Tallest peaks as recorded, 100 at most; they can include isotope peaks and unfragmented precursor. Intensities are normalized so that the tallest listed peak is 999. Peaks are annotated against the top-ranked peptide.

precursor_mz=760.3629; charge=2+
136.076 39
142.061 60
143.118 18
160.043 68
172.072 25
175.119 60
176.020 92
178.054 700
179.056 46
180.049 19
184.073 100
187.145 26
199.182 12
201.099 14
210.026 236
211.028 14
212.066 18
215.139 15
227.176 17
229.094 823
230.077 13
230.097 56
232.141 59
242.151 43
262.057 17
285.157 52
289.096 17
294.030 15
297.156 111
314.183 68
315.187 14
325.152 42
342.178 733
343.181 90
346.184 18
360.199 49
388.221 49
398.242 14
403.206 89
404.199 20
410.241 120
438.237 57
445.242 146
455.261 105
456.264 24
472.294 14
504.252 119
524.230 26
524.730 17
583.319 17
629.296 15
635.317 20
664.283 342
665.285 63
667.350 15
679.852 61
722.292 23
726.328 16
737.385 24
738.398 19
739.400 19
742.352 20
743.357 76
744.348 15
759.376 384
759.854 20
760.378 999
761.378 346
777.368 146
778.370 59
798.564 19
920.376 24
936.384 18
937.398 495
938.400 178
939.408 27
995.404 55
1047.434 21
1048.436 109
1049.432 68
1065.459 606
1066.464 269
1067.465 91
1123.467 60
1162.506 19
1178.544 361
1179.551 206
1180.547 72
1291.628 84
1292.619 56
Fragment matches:
m/z 175.119: y1
m/z 232.141: y2
m/z 346.184: y3
m/z 403.206: y4
m/z 504.252: y5
m/z 664.283: y6
m/z 777.368: y7
m/z 937.398: y8
m/z 1065.459: y9
m/z 1178.544: y10
m/z 1291.628: y11
m/z 229.094: b2
m/z 342.178: b3
m/z 455.261: b4
m/z 583.319: b5
m/z 743.357: b6
m/z 920.376: y8-NH3
m/z 1048.436: y9-NH3
m/z 524.230: y9-H2O 2+
m/z 212.066: b2-NH3
m/z 325.152: b3-NH3
m/z 438.237: b4-NH3
m/z 726.328: b6-NH3
m/z 201.099: a2
m/z 314.183: a3
m/z 172.072: int GN
m/z 199.182: int LL-CO
m/z 227.176: int LL
m/z 242.151: int LQ
m/z 289.096: int QC(+57.02)
m/z 230.097: b2 iso1
m/z 315.187: a3 iso1
m/z 343.181: b3 iso1
m/z 456.264: b4 iso1
m/z 524.730: y9-H2O 2+ iso1
m/z 665.285: y6 iso1
m/z 778.370: y7 iso1
m/z 938.400: y8 iso1
m/z 939.408: y8 iso2
m/z 1049.432: y9-NH3 iso1
m/z 1066.464: y9 iso1
m/z 1067.465: y9 iso2
m/z 1179.551: y10 iso1
m/z 1180.547: y10 iso2
Shortlist:
- (+57.02)-GNLLQC(+57.02)IC(+57.02)TGNGR - 0.60
- another sequence or form - 0.40

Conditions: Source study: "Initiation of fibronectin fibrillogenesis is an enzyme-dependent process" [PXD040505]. The sample was obtained from Homo sapiens. The study asks whether fibronectin fibril formation starts with an enzyme-dependent step before force transmission, namely fibronectin oxidation by lysyl oxidase family members. Mass spectrometry was used to detect oxidation of lysine residues on fibronectin. Proteolysis: trypsin. For these spectra the fragmentation method was HCD.